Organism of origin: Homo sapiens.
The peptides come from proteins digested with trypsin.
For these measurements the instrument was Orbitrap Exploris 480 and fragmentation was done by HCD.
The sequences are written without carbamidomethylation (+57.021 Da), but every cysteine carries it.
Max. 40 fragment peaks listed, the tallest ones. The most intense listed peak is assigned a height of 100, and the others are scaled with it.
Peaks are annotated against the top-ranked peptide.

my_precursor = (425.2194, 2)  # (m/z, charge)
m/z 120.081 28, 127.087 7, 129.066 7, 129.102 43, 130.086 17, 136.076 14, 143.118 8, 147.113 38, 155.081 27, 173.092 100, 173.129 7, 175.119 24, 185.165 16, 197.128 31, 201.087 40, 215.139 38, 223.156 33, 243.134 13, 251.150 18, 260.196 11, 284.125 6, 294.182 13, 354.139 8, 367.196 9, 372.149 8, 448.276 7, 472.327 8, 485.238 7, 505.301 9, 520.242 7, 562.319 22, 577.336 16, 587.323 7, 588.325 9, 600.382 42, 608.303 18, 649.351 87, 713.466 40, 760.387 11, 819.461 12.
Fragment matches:
y1 147.11
y2 260.20
y4 448.28
y5 505.30
y6 562.32
y7 649.35
b2 201.09
y1-H2O 129.10
y1-NH3 130.09
y8-H2O 760.39
a2 173.09
What it could be:
#1 AESGGSTLK: high, 99%
Mods: none; Molecular formula: C34H60N10O15; Calculated monoisotopic mass: 848.4240 Da; Bonds covered: 6 of 8; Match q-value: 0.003; Organism: Homo sapiens; Order not shown by the fragments: A1-E2, S6-T7